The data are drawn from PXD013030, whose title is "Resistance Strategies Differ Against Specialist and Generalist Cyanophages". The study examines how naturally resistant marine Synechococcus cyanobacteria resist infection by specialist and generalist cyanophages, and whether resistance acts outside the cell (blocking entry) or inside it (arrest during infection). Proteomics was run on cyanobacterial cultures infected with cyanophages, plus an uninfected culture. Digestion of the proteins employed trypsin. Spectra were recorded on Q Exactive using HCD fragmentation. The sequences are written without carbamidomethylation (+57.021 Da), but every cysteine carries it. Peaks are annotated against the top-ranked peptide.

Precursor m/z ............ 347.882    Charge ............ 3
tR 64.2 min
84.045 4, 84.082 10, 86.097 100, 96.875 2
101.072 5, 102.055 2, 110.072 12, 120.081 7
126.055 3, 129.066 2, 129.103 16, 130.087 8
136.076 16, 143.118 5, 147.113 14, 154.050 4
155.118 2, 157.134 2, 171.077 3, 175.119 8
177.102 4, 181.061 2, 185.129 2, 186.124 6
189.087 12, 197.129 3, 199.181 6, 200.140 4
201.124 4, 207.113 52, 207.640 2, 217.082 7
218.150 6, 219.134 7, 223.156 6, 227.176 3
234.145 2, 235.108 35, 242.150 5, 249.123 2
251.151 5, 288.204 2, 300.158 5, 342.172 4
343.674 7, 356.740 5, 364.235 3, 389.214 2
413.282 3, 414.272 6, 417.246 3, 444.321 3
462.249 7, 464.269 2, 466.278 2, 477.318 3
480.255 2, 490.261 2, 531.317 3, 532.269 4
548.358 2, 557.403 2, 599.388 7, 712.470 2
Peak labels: [(147.113, "y1 +K"), (218.150, "y2 +A"), (414.272, "y4 +PV"), (207.640, "y4(2+)"), (599.388, "y6 +GK"), (712.470, "y7 +L"), (356.740, "y7(2+)"), (413.282, "y8(2+) +L"), (217.082, "b2 +SE"), (129.103, "y1-H2O"), (130.087, "y1-NH3"), (200.140, "y2-H2O"), (201.124, "y2-NH3"), (189.087, "a2"), (84.045, "Imm-E-H2O"), (84.082, "Imm-K-NH3"), (86.097, "Imm-L/I"), (102.055, "Imm-E")]
First choice: SELLGKPVAK
Estimated probability: 0.99
Other contenders: none found
Share of listed intensity explained: 45%
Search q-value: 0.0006
Termini: one end was not made by the enzyme